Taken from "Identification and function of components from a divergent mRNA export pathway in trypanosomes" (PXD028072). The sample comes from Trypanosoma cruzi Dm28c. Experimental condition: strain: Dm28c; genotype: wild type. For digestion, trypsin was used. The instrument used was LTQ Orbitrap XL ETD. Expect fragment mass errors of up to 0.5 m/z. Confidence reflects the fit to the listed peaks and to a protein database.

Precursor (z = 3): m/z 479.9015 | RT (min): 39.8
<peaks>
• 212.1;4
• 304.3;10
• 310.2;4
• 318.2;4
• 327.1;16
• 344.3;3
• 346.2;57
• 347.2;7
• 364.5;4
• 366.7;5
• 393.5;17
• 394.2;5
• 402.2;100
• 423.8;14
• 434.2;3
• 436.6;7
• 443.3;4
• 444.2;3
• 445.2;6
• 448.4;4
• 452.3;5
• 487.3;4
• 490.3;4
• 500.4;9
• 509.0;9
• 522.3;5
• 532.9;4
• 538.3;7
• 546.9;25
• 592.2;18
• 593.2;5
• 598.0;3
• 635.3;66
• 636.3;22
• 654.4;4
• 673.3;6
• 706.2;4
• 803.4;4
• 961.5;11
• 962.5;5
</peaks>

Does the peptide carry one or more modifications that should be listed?
No, none to report.

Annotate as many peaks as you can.
y7^2 = 402.2, b6 = 635.3, y3 = 346.2, b10^2 = 546.9, b6 isotope = 636.3, y5 = 592.2, y7-H2O^2 or y7-NH3^2 = 393.5, b8^2 = 423.8, b9 = 961.5, b7^2 = 366.7, y5 isotope = 593.2, b5 = 522.3, b9 isotope = 962.5, y6 = 706.2, y7 = 803.4, b6^2 = 318.2

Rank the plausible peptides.
GDVHIIPNDMGNR - very high, 99%

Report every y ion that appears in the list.
y3, y5, y6 and y7.

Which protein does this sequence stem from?
Glucose-regulated protein 78 (TCDM_08367, V5BCB8), residues 47 to 59.